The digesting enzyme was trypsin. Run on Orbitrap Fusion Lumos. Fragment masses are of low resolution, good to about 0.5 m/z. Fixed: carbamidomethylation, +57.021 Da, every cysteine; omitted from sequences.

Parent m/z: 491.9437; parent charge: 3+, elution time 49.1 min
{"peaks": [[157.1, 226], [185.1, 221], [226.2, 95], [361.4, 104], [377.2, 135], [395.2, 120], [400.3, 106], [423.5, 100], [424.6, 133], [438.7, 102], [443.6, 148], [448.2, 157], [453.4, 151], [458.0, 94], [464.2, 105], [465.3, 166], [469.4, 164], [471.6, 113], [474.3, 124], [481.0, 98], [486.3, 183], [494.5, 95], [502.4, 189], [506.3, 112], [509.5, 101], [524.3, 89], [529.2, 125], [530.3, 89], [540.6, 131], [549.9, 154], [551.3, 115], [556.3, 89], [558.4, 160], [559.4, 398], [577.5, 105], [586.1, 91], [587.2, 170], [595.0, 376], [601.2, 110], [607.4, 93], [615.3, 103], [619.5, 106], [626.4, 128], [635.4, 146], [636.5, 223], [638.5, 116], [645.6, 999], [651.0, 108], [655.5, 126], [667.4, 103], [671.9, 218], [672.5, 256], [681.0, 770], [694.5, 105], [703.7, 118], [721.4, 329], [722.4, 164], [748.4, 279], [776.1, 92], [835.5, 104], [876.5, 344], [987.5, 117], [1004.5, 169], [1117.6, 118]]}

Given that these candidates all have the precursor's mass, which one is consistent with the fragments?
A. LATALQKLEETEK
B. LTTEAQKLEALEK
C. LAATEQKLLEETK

It's A: LATALQKLEETEK. Number of matched b and y ions: 14 for A, 2 for B and 10 for C.

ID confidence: very high, 99%
Fragment annotation:
377.2  y3+
506.3  y4+
635.4  y5+
748.4  y6+
876.5  y7+
438.7  y7++
1004.5  y8+
1117.6  y9+
559.4  y9++
595.0  y10++
645.6  y11++
681.0  y12++
185.1  b2+
987.5  y8-NH3+
655.5  b12-H2O++
157.1  a2+